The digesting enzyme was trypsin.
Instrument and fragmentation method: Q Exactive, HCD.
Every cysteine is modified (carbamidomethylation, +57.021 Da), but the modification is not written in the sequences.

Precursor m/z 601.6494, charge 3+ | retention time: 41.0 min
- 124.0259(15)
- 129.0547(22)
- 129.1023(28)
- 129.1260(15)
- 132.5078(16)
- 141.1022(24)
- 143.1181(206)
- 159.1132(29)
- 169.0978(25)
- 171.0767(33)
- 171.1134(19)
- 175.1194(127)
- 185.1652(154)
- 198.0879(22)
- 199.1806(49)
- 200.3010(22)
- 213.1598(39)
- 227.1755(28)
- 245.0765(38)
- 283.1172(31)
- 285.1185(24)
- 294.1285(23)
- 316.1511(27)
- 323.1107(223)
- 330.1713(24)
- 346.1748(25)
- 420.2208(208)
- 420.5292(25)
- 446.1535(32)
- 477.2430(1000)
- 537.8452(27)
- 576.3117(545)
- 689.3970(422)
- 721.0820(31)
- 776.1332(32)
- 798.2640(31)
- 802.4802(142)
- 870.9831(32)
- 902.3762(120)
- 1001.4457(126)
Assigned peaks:
mz,ion
175.1194,y1
420.2208,y4
477.2430,y5
576.3117,y6
689.3970,y7
802.4802,y8
316.1511,b3
902.3762,b8
1001.4457,b9
346.1748,y3-NH3
169.0978,b2-H2O
159.1132,a2
185.1652,internal VI-CO
199.1806,internal IL-CO
213.1598,internal VI
227.1755,internal IL
245.0765,internal DE
446.1535,internal SEND
Match: VSENDIDEVILVGGSTR
Chance of being right: 0.99
PTMs: none | Elemental formula: C75H127N21O30 | Monoisotopic mass: 1801.9058 Da | Precursor mass error: +11.4 ppm | Matched intensity: 77% | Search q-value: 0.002 | Stretches of unproven order: V1-E3, N4-E8, G14-T16